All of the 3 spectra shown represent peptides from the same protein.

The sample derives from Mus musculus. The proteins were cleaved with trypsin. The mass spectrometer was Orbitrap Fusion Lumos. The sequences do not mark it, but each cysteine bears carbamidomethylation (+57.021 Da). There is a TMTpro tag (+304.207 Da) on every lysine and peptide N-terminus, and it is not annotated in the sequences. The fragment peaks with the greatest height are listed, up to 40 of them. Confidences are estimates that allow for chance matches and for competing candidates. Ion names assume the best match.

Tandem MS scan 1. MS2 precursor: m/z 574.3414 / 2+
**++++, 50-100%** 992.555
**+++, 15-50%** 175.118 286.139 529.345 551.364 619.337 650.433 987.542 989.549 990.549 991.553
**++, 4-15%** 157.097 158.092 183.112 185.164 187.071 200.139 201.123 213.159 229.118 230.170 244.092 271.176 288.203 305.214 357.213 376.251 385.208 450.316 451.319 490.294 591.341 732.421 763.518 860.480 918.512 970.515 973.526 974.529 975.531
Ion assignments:
y1+ 175.118
y2+ 288.203
y4+ 529.345
b1+ 376.251
b2+ 490.294
b3+ 619.337
b4+ 732.421
b5+ 860.480
y1-NH3+ 158.092
y2-NH3+ 271.176
a3+ 591.341
whole tag 305.214
Best match: ANELQLR - high, 99%

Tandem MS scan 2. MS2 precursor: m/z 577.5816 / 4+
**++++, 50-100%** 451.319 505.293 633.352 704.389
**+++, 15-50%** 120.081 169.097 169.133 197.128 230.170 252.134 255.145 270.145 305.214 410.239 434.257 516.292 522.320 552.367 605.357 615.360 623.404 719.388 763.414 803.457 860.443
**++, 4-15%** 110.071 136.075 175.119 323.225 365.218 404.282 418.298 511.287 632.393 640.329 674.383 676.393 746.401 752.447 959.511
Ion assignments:
y1+ 451.319
y2+ 552.367
y3+ 623.404
y4+ 752.447
b1+ 434.257
b2+ 505.293
b3+ 633.352
b4+ 704.389
b5+ 803.457
a3+ 605.357
a4+ 676.393
internal PA 169.097
internal VP-CO 169.133
internal VP 197.128
internal PAT-H2O 252.134
internal PAT 270.145
internal PATLQ 511.287
internal PATLQE 640.329
whole tag 305.214
Best match: EAQAVPATLQELEATK - high, 99%

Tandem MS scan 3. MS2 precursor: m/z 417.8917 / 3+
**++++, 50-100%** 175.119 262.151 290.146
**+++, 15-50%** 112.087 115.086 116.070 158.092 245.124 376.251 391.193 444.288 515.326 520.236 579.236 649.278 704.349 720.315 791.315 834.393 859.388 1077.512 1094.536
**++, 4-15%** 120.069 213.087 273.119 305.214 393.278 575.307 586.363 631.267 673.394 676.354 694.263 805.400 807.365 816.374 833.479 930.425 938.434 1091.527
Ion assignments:
y1+ 175.119
y2+ 262.151
y3+ 391.193
y4+ 520.236
y5+ 649.278
y6+ 720.315
b1+ 376.251
y1-NH3+ 158.092
y2-NH3+ 245.124
y5-H2O+ 631.267
y7-NH3+ 859.388
b2-NH3+ 515.326
b3-NH3+ 586.363
imm. R-NH3 112.087
whole tag 305.214
Best match: ARAEEESR - high, 99%
Likely also present: RPDSSDDR/3 at m/z 417.88, with y2+ 290.146, y5+ 579.236, b3+ 673.394, y6+ 694.263, y7+ 791.315, b7+ 1077.512

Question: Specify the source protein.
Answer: Plectin (Plec, Q9QXS1).